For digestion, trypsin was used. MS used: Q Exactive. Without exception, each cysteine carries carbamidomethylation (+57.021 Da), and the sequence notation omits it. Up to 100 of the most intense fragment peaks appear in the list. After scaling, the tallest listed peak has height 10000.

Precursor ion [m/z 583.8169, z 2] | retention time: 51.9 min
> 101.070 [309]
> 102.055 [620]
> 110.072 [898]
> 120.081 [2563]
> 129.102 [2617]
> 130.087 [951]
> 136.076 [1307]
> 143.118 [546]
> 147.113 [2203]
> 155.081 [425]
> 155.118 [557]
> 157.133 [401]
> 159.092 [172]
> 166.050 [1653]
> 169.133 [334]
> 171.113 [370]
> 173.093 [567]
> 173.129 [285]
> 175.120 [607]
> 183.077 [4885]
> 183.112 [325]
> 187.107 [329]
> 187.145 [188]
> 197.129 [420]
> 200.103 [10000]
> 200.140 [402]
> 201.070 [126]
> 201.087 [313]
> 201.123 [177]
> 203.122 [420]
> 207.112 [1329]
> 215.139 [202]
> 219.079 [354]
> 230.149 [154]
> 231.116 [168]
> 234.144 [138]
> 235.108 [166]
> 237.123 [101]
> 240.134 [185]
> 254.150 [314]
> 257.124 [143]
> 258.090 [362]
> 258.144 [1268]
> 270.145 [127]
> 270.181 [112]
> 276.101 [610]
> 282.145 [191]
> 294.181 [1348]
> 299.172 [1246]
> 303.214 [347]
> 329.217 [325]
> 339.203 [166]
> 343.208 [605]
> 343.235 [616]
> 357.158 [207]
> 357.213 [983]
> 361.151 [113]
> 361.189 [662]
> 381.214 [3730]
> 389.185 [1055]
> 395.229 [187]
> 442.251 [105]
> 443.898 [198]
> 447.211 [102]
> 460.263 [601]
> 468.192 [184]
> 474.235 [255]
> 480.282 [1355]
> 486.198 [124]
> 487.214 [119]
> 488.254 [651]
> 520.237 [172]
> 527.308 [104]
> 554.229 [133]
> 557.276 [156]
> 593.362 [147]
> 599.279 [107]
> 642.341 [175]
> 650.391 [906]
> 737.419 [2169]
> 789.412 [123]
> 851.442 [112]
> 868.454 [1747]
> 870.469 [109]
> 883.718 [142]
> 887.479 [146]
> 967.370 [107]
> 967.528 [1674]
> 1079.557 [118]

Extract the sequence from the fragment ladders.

The precursor appears at m/z 583.8169 with charge 2+; its neutral mass is 1165.619 Da.

The y series is read from the C-terminus and starts from water plus a proton (19.018):
y1 147.113: +128.095 = K
y2 294.181: +147.068 = F
y3 381.214: +87.033 = S
y4 480.282: +99.068 = V
y5 593.362: +113.080 = L/I
y6 650.391: +57.029 = G
y7 737.419: +87.028 = S
y8 868.454: +131.035 = M
y9 967.528: +99.074 = V
Remaining mass between the last y ion and MH+: 199.10 = a gap, perhaps A + Q

Here is the b series, read from the N-terminus and starting from a proton (1.007):
b2 200.103: +199.096 = a gap, perhaps A + Q
b3 299.172: +99.069 = V

That gives [gap 199.096]VMSGLVSFK; these steps do not settle the rest. Mass does not tell L from I, so L stands for either.

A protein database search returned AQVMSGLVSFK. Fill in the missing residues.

- AQ: calculated 199.096, observed 199.096
Calculated mass 1165.617 Da; observed 1165.619 Da.

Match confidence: 99%
Fragment assignments: 200.10 [b2] | 183.08 [b2-NH3] | 381.21 [y3] | 129.10 [y1-H2O] | 120.08 [imm(F)] | 147.11 [y1] | 737.42 [y7] | 868.45 [y8] | 967.53 [y9] | 480.28 [y4] | 294.18 [y2] | 207.11 [int SF-CO] | 258.14 [int SGL] | 299.17 [b3] | 389.19 [int MSGL] | 357.21 [int SGLV] | 130.09 [y1-NH3] | 650.39 [y6] | 276.10 [int MSG] | 143.12 [int GL-CO] | 203.12 [int VM-CO] | 171.11 [int GL] | 258.09 [int MSG-H2O] | 219.08 [int MS] | 187.11 [int VS] | 101.07 [imm(Q)] | 282.15 [b3-NH3] | 240.13 [int SGL-H2O] | 231.12 [int VM] | 235.11 [int SF] | 593.36 [y5] | 201.07 [int MS-H2O] | 270.18 [int GLV]